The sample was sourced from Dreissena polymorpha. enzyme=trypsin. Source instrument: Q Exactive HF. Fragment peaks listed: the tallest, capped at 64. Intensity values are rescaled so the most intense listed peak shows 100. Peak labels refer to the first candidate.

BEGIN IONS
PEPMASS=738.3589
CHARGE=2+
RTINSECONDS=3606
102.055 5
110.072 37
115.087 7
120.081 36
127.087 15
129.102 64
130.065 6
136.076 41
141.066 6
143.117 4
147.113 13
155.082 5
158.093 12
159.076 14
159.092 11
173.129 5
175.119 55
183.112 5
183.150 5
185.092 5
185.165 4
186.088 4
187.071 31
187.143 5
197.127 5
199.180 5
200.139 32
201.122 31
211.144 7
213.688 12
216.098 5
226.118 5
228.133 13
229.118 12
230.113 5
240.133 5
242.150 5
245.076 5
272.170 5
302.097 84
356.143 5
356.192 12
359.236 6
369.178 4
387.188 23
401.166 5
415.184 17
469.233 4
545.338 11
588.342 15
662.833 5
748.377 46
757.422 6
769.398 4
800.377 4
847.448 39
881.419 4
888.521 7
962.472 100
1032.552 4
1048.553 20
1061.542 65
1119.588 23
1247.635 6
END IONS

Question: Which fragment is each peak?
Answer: 102.055 = Imm-E, 158.093 = y1-NH3, 159.076 = a2, 175.119 = y1, 187.071 = b2, 201.122 = int DI-CO, 229.118 = int DI, 230.113 = int SAA, 245.076 = int ED, 302.097 = b3, 359.236 = y3, 387.188 = a4, 415.184 = b4, 588.342 = y6, 748.377 = y7, 847.448 = y8, 962.472 = y9, 1061.542 = y10

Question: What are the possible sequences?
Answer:
- GEDIVDVC(cam)SAAALR (confidence 0.99)

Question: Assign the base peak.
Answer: The m/z 962.472 peak is y9, meaning the last 9 residues (DVCSAAALR), charge 1+.

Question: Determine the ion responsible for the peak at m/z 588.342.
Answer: The peak at m/z 588.342 is assigned to y6, which represents the last 6 residues (SAAALR), charge 1+.

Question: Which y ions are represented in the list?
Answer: y1, y3, y6, y7, y8, y9 and y10.

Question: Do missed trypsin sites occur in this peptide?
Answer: Missed sites: 0.